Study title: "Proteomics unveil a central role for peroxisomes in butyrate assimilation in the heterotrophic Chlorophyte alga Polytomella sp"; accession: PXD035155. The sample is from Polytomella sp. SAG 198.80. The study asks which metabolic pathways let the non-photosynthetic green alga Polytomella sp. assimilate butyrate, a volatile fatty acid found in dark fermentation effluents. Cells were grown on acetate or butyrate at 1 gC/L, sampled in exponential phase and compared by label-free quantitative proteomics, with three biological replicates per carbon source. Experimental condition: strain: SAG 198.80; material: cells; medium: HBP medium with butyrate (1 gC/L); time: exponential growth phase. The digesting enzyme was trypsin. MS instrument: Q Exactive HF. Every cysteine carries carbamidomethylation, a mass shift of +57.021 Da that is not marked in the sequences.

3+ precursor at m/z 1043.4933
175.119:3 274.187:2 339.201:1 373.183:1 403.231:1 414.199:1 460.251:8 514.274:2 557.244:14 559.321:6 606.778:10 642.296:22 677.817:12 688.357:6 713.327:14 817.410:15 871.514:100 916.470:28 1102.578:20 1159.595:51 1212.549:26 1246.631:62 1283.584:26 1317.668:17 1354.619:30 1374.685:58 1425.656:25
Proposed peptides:
1) DTRPQEGEEAVAAAAEEGASGSVVEEVGEVR (confident)
PTMs: none | Monoisotopic mass: 3127.4542 Da | Error: +1.2 ppm | Cleavages seen: 19 of 30 | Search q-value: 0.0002 | Order not fixed by the main ion series: D1-R3, P4-A10, A15-E17, S22-V23
What each peak is: 175.12 -> y(1), 274.19 -> y(2), 373.18 -> b(3), 403.23 -> y(3), 460.25 -> y(4), 557.24 -> b(10) 2+, 559.32 -> y(5), 606.78 -> b(11) 2+, 642.30 -> b(12) 2+, 677.82 -> b(13) 2+, 688.36 -> y(6), 713.33 -> b(14) 2+, 817.41 -> y(7), 916.47 -> y(8), 1102.58 -> y(10), 1159.60 -> y(11), 1212.55 -> b(11), 1246.63 -> y(12), 1283.58 -> b(12), 1317.67 -> y(13), 1354.62 -> b(13), 1374.69 -> y(14), 1425.66 -> b(14)